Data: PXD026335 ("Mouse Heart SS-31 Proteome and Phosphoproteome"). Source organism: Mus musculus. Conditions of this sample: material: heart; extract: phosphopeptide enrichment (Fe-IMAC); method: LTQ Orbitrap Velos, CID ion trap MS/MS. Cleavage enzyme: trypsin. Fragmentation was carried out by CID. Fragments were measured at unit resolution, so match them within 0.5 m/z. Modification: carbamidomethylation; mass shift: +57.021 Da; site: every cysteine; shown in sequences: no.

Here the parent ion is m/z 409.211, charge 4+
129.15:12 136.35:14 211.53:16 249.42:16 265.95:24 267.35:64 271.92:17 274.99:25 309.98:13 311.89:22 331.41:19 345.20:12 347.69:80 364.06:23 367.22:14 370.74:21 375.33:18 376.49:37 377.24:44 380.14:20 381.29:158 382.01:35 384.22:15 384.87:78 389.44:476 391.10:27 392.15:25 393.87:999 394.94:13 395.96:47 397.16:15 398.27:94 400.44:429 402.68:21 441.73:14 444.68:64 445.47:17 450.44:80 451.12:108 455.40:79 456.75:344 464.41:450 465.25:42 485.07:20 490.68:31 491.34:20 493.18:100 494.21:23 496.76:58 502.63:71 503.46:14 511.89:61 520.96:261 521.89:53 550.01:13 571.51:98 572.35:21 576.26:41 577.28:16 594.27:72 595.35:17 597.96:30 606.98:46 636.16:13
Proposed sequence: (+27.99)-THPETLDKFDKFK
Probability: 0.90
PTMs: formylation on the N-terminus
Bonds covered: 6 of 12
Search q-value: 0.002
Protein match: Myoglobin (Mb, P04247)
Protein positions: 36-48
Precursor neutral mass: 1632.815 Da
Fragment assignments:
* 464.41 = y7++
* 520.96 = y8++
* 347.69 = y8+++
* 571.51 = y9++
* 381.29 = y9+++
* 456.75 = y11+++
* 364.06 = b3
* 493.18 = b4
* 594.27 = b5
* 606.98 = b10++
* 576.26 = b5-H2O
* 494.21 = b4 13C
* 577.28 = b5-H2O 13C
* 595.35 = b5 13C